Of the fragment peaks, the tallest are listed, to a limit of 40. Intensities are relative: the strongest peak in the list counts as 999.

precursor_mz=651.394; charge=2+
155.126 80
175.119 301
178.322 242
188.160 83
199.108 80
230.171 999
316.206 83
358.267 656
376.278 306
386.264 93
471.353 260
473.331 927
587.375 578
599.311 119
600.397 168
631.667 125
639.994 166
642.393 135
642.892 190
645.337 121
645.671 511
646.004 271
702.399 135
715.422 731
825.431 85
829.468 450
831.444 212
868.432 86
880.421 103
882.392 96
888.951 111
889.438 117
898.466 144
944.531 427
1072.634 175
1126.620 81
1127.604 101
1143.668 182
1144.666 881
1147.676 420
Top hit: K(+229.16)LEDNPK(+229.16), 60%; (+229.16)-KLEDNPK(+229.16), 35%
Source protein: Elongation factor 1-alpha 2 (EEF1A2, Q05639)
Ion assignments (best match):
intact tag: 230.17
y2: 473.33
b4: 715.42
y1-H2O: 358.27
y3: 587.38
b5: 829.47
y6: 944.53
y1: 376.28
b2: 471.35
y5: 831.44
precursor-NH3++: 642.89
b3: 600.40
y4: 702.40
precursor-H2O++: 642.39

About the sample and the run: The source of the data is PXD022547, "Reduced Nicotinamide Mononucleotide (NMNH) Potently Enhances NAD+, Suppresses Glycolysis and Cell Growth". Taxon: Homo sapiens. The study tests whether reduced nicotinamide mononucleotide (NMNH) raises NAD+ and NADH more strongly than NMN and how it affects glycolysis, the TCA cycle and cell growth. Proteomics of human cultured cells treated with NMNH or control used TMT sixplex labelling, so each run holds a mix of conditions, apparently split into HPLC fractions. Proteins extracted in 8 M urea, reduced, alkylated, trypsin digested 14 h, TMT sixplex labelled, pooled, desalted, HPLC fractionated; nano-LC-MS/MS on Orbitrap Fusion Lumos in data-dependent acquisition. Sample conditions: material: cultured cells. The proteins had been digested by trypsin. Spectra were acquired by HCD fragmentation; the instrument was Orbitrap Fusion Lumos.